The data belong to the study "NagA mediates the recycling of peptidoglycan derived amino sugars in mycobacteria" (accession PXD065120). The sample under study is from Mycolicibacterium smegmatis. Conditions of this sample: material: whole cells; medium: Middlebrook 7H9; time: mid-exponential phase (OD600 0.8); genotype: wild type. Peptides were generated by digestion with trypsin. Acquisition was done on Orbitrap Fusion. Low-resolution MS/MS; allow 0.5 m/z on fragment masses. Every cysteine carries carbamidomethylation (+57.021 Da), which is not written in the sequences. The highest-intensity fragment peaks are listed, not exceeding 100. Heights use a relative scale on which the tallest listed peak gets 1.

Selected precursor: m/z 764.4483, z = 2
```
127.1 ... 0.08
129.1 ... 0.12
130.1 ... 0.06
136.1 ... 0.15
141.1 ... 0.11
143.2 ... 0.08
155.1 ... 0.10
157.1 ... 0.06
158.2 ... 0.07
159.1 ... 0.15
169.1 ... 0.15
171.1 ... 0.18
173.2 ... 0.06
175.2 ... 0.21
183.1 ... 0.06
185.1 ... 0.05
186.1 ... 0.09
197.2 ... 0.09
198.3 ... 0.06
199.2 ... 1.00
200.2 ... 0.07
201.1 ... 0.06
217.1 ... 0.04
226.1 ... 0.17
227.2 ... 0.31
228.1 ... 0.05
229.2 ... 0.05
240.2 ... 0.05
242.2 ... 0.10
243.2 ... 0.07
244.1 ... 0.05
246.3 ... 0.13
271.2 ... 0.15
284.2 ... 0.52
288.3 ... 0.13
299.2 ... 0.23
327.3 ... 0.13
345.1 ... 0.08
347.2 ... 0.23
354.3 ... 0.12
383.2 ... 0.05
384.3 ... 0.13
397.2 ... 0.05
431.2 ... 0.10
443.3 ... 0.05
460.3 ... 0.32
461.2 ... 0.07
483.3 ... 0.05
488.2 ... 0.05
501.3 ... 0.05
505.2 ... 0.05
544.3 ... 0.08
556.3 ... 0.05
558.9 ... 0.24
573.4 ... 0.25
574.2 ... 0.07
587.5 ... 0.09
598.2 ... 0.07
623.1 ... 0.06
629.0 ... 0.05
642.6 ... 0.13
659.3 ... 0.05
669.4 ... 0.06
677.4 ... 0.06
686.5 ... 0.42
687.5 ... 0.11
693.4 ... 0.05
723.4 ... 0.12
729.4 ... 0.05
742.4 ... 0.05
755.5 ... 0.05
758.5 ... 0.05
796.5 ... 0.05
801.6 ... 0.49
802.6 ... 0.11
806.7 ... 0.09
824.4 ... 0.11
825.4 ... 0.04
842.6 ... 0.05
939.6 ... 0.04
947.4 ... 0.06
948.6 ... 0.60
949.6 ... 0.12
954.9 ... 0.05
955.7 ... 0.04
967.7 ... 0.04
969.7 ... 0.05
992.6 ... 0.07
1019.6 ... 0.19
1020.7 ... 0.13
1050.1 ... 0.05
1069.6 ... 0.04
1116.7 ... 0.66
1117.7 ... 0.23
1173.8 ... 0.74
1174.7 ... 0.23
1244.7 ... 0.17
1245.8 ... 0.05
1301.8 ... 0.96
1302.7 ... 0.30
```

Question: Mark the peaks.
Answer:
y1 +R: 175.2
y2 +A: 246.3
y3 +T: 347.2
y4 +L: 460.3
y5 +I: 573.4
y6 +L: 686.5
y7 +D: 801.6
y8 +F: 948.6
y9 +A: 1019.6
y10 +P: 1116.7
y10(2+): 558.9
y11 +G: 1173.8
y11(2+): 587.5
y12 +A: 1244.7
y12(2+): 623.1
y13 +G: 1301.8
b2 +II: 227.2
b3 +G: 284.2
b9: 842.6
y1-H2O: 157.1
y1-NH3: 158.2
y4-NH3: 443.3
y6-NH3: 669.4
y13-H2O(2+): 642.6
b9-H2O: 824.4
a2: 199.2
a4: 327.3
a5: 384.3
parent-H2O(2+): 755.5
y4 iso1: 461.2
y5 iso1: 574.2
y6 iso1: 687.5
y7 iso1: 802.6
b9-H2O iso1: 825.4
y8 iso1: 949.6
y9 iso1: 1020.7
y10 iso1: 1117.7
y11 iso1: 1174.7
y12 iso1: 1245.8
y13 iso1: 1302.7

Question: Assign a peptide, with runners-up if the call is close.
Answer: IIGAGPAFDLILTAR - confident, 99%

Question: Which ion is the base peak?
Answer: You are looking at a2 at m/z 199.2, which corresponds to the first 2 residues (II), charge 1+, minus CO.

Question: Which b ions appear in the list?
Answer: b2, b3 and b9.

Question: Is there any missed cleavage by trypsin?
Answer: No missed sites.